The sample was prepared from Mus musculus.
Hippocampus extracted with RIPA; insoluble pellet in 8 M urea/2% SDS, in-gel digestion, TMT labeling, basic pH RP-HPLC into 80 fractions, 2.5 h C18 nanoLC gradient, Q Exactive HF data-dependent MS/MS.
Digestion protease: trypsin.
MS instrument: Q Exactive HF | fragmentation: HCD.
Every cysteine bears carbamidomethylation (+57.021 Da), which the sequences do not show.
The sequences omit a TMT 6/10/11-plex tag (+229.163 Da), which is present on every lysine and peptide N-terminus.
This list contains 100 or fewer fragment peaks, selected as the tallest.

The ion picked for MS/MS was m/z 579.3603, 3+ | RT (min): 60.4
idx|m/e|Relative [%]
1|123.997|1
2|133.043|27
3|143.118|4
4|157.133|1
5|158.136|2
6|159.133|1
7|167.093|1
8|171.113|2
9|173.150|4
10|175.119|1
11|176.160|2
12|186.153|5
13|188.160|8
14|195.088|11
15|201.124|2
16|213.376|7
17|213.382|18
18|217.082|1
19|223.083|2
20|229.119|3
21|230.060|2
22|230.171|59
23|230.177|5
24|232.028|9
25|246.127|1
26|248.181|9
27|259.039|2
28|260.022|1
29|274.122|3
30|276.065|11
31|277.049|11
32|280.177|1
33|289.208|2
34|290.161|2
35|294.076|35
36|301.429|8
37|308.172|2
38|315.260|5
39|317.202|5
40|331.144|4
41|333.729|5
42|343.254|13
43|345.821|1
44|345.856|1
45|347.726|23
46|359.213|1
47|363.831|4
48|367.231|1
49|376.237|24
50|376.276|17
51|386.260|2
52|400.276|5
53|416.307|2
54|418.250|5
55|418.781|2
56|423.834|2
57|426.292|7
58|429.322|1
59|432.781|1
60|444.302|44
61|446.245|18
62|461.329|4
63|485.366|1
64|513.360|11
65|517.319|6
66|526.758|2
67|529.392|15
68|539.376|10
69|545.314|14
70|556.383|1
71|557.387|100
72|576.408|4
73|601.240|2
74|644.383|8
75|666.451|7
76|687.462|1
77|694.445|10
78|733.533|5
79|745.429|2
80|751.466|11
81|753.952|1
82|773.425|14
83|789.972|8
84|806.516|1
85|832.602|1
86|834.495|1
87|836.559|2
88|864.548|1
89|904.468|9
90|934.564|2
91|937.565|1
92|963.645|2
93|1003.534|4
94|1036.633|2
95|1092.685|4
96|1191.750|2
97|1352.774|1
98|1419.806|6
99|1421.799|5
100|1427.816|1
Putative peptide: SEVVEMVKK - 99%
Chemical formula: C69[13C]12H141N14[15N]3O21S; Error: +3.9 ppm; Share of listed intensity explained: 24%; Bonds covered: 8 of 8; From protein: Phospholipid-transporting ATPase IA (Atp8a1, P70704); Neutral mass: 1735.059 Da; Order not shown by the fragments: none
Peak identities: 230.171: intact tag | 289.208: a1 | 317.202: b1 | 376.276: y1 | 418.250: a2 | 446.245: b2 | 517.319: a3 | 545.314: b3 | 644.383: b4 | 733.533: y2 | 745.429: a5 | 773.425: b5 | 832.602: y3 | 904.468: b6 | 963.645: y4 | 1003.534: b7 | 1092.685: y5 | 1191.750: y6